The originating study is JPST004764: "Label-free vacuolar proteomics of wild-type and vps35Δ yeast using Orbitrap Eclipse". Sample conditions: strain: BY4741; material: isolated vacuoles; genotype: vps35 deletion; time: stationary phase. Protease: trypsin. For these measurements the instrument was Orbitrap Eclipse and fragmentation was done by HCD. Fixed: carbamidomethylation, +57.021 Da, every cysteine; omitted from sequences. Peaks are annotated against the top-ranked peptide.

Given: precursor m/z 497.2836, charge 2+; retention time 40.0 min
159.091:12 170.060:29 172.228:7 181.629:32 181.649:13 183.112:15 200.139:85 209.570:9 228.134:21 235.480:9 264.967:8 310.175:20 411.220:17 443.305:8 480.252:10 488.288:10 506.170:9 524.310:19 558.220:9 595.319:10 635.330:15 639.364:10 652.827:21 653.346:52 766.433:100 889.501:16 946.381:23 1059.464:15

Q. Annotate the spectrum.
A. {"y2 +YK": 310.175, "y3 +T": 411.220, "y4 +L": 524.310, "y5 +E": 653.346, "y6 +L": 766.433, "b2 +NL": 228.134, "y5-H2O": 635.330, "a2": 200.139}

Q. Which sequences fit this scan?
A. NLLELTYK
Conf.: 99%
Runners-up: nothing close

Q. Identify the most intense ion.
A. m/z: 766.433 | Ion: y6 | Description: the last 6 residues (LELTYK), charge 1+

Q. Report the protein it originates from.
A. ERAD-associated E3 ubiquitin-protein ligase component HRD3 (HRD3, Q05787), residues 345 to 352.

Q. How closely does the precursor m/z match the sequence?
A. Theory gives m/z 497.2844; the error is then -1.6 ppm.

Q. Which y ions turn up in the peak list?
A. y2, y3, y4, y5 and y6.